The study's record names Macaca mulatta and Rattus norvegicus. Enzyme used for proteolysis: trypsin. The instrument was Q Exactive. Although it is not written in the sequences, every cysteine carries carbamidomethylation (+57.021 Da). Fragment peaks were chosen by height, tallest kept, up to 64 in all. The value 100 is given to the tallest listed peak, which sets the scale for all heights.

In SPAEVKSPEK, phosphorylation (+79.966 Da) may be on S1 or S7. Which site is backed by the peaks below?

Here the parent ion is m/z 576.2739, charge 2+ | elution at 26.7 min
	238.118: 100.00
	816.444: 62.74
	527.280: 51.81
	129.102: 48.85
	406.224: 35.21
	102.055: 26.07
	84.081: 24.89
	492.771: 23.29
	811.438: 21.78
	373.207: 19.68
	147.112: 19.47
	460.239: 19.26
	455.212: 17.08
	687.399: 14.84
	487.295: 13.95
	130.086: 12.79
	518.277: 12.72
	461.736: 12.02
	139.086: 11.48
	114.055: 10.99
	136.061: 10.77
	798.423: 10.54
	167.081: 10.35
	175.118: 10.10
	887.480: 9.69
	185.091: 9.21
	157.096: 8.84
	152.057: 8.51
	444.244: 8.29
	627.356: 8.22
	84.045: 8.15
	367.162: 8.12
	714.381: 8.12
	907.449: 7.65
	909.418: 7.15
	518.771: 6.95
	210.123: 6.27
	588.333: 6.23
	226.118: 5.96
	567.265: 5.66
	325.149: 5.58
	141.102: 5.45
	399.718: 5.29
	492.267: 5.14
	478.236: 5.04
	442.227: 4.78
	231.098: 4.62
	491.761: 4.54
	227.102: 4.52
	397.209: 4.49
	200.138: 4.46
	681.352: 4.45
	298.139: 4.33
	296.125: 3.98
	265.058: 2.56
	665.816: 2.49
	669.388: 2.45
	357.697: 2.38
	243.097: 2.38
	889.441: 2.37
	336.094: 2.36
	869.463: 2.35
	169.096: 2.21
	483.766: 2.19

S[Phospho]PAEVKSPEK, with S1 as the site. y4 at 460.239, y9++ at 492.771 and y7 at 816.444 will fit S1 but will not fit S7.

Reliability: almost certain
Ion assignments: [(147.112, "y1"), (373.207, "y3"), (460.239, "y4"), (588.333, "y5"), (687.399, "y6"), (816.444, "y7"), (887.480, "y8"), (444.244, "y8++"), (492.771, "y9++"), (265.058, "b2"), (336.094, "b3"), (129.102, "y1-H2O"), (130.086, "y1-NH3"), (442.227, "y4-H2O"), (669.388, "y6-H2O"), (399.718, "y7-H2O++"), (869.463, "y8-H2O"), (483.766, "y9-H2O++"), (167.081, "b2-H3PO4"), (238.118, "b3-H3PO4"), (367.162, "b4-H3PO4"), (681.352, "b7-H3PO4"), (907.449, "b9-H3PO4"), (527.280, "p-H3PO4++"), (567.265, "p-H2O++"), (141.102, "int PA-CO"), (157.096, "int SP-CO"), (169.096, "int PA"), (185.091, "int SP"), (227.102, "int PE"), (298.139, "int PAE"), (397.209, "int PAEV"), (84.045, "imm E-H2O"), (84.081, "imm K-NH3"), (102.055, "imm E")]